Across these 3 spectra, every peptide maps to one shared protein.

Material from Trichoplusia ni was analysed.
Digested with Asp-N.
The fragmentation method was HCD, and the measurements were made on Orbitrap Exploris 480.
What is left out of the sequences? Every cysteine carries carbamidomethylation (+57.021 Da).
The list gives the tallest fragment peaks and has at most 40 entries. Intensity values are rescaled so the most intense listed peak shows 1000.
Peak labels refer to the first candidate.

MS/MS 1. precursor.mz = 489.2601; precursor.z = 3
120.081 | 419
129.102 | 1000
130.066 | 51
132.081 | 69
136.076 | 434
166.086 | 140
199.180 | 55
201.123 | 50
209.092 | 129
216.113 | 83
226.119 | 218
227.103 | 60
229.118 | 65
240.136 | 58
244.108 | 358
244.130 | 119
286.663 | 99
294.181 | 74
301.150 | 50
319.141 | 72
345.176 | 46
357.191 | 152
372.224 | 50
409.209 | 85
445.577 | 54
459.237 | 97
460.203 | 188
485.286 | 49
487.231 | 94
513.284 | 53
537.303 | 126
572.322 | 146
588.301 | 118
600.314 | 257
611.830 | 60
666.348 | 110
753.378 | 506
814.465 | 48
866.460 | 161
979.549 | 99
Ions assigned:
- 166.086: y1 +F
- 294.181: y2 +K
- 409.209: y3 +D
- 537.303: y4 +K
- 666.348: y5 +E
- 753.378: y6 +S
- 866.460: y7 +I
- 979.549: y8 +L
- 611.830: y10^2+ +GW
- 244.130: b2 +DK
- 301.150: b3 +G
- 487.231: b4 +W
- 600.314: b5 +L
- 226.119: b2-18
- 227.103: b2-17
- 459.237: a4
- 572.322: a5
- 201.123: internal IS
- 216.113: internal GW-28
- 244.108: internal GW
- 345.176: internal SEK
- 357.191: internal GWL
- 372.224: internal KDK
- 460.203: internal SEKD
- 485.286: internal KGWL
- 120.081: immonium F
Top hit: DKGWLISEKDKF
Estimated confidence: 0.98
Other candidates: n/a

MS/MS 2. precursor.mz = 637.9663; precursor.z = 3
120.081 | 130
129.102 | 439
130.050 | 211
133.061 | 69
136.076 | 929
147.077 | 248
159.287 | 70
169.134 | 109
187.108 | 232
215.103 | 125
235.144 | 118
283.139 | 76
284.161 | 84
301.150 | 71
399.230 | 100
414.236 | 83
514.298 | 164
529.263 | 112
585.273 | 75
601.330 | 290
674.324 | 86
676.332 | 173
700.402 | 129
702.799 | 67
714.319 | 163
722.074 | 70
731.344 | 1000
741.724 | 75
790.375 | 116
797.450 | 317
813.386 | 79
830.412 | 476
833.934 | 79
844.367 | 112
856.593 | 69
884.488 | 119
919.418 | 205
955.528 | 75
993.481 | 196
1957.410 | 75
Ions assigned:
- 147.077: y1 +Q
- 674.324: y6
- 731.344: y7 +G
- 830.412: y8 +V
- 993.481: y9 +Y
- 301.150: b3 +DGK
- 414.236: b4 +I
- 529.263: b5 +D
- 676.332: b6 +F
- 790.375: b7 +N
- 919.418: b8 +E
- 130.050: y1-17
- 714.319: y7-17
- 813.386: y8-17
- 283.139: b3-18
- 120.081: immonium F
- 136.076: immonium Y
Top hit: DGKIDFNEYVGDRGAQQ
Estimated confidence: 0.99
Other candidates: n/a

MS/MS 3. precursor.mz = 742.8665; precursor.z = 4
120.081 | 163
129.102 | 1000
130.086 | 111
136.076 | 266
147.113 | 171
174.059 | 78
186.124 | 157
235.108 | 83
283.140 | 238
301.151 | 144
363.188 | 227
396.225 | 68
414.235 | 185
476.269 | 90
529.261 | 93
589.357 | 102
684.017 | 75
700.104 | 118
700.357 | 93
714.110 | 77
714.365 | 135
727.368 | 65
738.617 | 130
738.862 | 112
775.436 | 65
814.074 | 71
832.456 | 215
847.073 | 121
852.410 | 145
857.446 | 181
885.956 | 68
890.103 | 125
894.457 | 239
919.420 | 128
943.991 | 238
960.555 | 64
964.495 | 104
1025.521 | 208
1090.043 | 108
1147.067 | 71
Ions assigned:
- 147.113: y1 +K
- 363.188: y3 +SE
- 476.269: y4 +I
- 589.357: y5 +L
- 775.436: y6 +W
- 832.456: y7 +G
- 960.555: y8 +K
- 894.457: y16^2+
- 943.991: y17^2+ +V
- 1025.521: y18^2+ +Y
- 684.017: y18^3+
- 1090.043: y19^2+ +E
- 1147.067: y20^2+ +N
- 814.074: y21^3+ +F
- 852.410: y22^3+ +D
- 890.103: y23^3+ +I
- 714.110: y25^4+ +GK
- 301.151: b3 +DGK
- 414.235: b4 +I
- 529.261: b5 +D
- 919.420: b8 +FNE
- 129.102: y1-18
- 130.086: y1-17
- 283.140: b3-18
- 396.225: b4-18
- 738.617: precursor-17^4+
- 186.124: internal GK
- 120.081: immonium F
- 136.076: immonium Y
- 714.365: y25^4+ 13C
- 738.862: precursor-17^4+ 13C
Top hit: DGKIDFNEYVGDRGAQQDKGWLISEK
Estimated confidence: 0.99
Other candidates: n/a

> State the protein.
Reticulocalbin-3 (LOC113501104, A0A7E5WB83).

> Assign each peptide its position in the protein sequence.
DGKIDFNEYVGDRGAQQ (220-236), DGKIDFNEYVGDRGAQQDKGWLISEK (220-245), DKGWLISEKDKF (237-248).

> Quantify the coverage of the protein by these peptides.
The sequence coverage is 29 of 329 residues, equal to 9%.